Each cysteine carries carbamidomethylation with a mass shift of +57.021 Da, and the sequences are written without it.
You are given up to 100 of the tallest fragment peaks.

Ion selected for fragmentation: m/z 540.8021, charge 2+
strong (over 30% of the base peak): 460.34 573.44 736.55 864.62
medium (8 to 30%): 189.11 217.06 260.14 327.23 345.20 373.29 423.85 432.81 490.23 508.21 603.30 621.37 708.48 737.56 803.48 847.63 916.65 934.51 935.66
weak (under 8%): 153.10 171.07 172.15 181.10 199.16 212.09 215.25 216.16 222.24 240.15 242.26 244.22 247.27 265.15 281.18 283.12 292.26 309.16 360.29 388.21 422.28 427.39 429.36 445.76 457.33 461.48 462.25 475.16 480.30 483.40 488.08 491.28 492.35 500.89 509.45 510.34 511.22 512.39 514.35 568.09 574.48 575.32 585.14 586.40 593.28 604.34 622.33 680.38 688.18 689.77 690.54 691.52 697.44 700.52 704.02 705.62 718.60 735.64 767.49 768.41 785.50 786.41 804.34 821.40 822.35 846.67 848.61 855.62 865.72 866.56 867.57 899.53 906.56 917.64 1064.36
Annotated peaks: {"260.14": "y2+", "373.29": "y3+", "460.34": "y4+", "573.44": "y5+", "736.55": "y6+", "864.62": "y7+", "432.81": "y7++", "483.40": "y8++", "217.06": "b2+", "345.20": "b3+", "508.21": "b4+", "621.37": "b5+", "708.48": "b6+", "821.40": "b7+", "934.51": "b8+", "242.26": "y2-H2O+", "846.67": "y7-H2O+", "423.85": "y7-H2O++", "199.16": "b2-H2O+", "327.23": "b3-H2O+", "490.23": "b4-H2O+", "603.30": "b5-H2O+", "803.48": "b7-H2O+", "916.65": "b8-H2O+", "189.11": "a2+", "480.30": "a4+", "461.48": "y4+ isotope", "574.48": "y5+ isotope", "622.33": "b5+ isotope", "737.56": "y6+ isotope", "822.35": "b7+ isotope", "865.72": "y7+ isotope", "935.66": "b8+ isotope"}
Possible identities:
1. DTQYLSLIK | 0.99
Modified residues: none
Elemental formula: C49H81N11O16
Mass error: +3.1 ppm
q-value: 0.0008
Neutral mass: 1079.590 Da
Residues whose order the peaks leave open: none

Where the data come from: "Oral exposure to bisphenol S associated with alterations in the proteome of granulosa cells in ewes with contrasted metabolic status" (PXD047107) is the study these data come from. Derived from Ovis aries. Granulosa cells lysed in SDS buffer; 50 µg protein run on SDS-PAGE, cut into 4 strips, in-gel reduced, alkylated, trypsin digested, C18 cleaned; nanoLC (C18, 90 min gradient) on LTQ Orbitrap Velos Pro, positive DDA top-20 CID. Conditions of this sample: strain: Ile-de-France; material: granulosa cells from preovulatory follicles; fraction: gel band 2. Digestion of the proteins employed trypsin. The instrument in this experiment was LTQ Orbitrap Velos. The fragment scans are low resolution (about ±0.5 m/z).